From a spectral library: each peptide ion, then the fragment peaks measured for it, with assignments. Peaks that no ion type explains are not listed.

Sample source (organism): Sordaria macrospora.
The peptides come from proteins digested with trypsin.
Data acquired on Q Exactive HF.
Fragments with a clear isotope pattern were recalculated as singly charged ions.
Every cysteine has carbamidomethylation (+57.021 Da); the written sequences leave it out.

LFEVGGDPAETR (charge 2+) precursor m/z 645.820
120.08:99 immonium F
158.09:4 y1-NH3
175.12:40 y1
201.12:20 int EV-CO
229.12:6 int EV
233.17:99 a2
261.16:72 b2
276.17:20 y2
277.12:15 int FE
390.20:25 b3
573.30:100 y5
802.37:38 y8
901.43:13 y9
1030.49:15 y10
Certainty: very high

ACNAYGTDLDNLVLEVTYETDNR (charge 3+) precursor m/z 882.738
183.11:7 int VT-H2O
185.17:13 int LV-CO
186.09:11 int NA
201.12:15 int VT
213.16:12 int LV
215.14:17 int LE-CO
230.08:9 int DN
232.08:32 b2
243.13:40 int LE
272.14:14 y2-NH3
275.08:7 int CN
289.16:99 y2
342.20:11 int VLE
343.16:8 int LDN
346.12:29 b3
389.16:8 a4
404.19:13 y3
417.16:47 b4
505.24:43 y4
552.22:7 a5
563.19:8 b5-NH3
580.22:20 b5
634.28:49 y5
797.34:78 y6
898.39:100 y7
997.46:56 y8
1126.50:40 y9
1195.47:16 b11
1239.59:71 y10
1308.56:10 b12
1338.66:10 y11
Certainty: very high